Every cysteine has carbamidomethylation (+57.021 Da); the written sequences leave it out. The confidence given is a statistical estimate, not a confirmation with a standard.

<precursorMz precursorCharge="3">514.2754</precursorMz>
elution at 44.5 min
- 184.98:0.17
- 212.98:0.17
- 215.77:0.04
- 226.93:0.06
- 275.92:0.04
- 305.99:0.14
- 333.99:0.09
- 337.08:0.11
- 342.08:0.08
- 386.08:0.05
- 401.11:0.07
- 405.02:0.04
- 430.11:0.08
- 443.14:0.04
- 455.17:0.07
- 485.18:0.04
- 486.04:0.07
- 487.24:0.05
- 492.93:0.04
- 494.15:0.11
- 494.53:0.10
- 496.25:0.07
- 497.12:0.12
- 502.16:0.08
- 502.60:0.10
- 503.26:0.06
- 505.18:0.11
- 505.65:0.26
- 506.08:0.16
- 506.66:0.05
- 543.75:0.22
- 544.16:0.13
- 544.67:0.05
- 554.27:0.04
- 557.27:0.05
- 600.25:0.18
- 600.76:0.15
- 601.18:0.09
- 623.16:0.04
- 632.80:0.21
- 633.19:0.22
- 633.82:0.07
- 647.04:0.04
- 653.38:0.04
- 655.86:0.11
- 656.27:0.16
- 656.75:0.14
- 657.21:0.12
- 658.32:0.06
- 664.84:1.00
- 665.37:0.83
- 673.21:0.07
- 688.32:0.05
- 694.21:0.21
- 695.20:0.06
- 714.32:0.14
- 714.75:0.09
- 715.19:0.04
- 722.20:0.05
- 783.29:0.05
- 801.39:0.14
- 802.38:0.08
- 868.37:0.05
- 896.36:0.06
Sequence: IVELVQADYPHTR 0.98
Error: -0.1 ppm
Matched intensity: 30%
Bond coverage: 7 of 12
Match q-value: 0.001
From protein: Potassium transporter TrkA (HLI17_30275, A0A7Y2RBD3)
Order not shown by the fragments: Q6-D8, Y9-H11, T12-R13
Peak labels: 212.98 = b2; 342.08 = b3 or b6^2; 455.17 = b4; 494.15 = y8^2; 543.75 = y9^2; 554.27 = b5; 600.25 = y10^2; 633.19 = b11^2; 664.84 = y11^2; 673.21 = y5; 714.32 = y12^2; 868.37 = b8

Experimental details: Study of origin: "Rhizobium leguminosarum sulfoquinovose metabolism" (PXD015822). The material is from Rhizobium cf. leguminosarum. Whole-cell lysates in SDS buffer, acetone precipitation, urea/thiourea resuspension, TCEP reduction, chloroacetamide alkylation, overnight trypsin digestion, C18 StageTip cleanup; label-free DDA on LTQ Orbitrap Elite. Sample conditions: material: whole cell lysate; treatment: sulfoquinovose. Enzyme: trypsin. Fragmentation by CID; spectra measured on LTQ Orbitrap Elite. Low-resolution MS/MS; allow 0.5 m/z on fragment masses.